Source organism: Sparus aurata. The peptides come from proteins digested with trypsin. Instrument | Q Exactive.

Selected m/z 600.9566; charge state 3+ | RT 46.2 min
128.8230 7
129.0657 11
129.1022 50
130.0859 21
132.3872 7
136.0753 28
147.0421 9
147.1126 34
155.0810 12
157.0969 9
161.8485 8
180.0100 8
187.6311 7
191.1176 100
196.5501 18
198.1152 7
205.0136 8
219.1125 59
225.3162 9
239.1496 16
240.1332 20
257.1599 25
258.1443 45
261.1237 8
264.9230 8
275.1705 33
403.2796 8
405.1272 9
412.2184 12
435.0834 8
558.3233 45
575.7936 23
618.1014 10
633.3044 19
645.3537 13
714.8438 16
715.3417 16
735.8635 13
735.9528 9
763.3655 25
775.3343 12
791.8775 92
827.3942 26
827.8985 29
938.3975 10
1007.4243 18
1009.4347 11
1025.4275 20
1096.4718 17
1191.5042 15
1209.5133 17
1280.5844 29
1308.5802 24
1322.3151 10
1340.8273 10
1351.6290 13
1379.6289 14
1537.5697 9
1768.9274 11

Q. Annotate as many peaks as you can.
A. y1 +K 147.11; y2 +Q 275.17; y5 +PSV 558.32; y6 +S 645.35; y10++ 575.79; y11++ +D 633.30; y12++ +Y 714.84; y13++ +P 763.37; y14++ +G 791.88; y15++ +A 827.39; b2 +FA 219.11; y1-H2O 129.10; y1-NH3 130.09; y2-H2O 257.16; y2-NH3 258.14; a2 191.12; int AG 129.07; int GP 155.08; int PY 261.12; int PSVQ 412.22; immonium Y 136.08; y12++ iso1 715.34; y15++ iso1 827.90

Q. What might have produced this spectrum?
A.
- FAGPYDRGEYSPSVQK | 0.99

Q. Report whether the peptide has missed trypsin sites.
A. n = 1; after R7.

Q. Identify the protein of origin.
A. Uricase (uox, A0A671YRD6), residues 217 to 232.

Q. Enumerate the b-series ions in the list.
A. b2.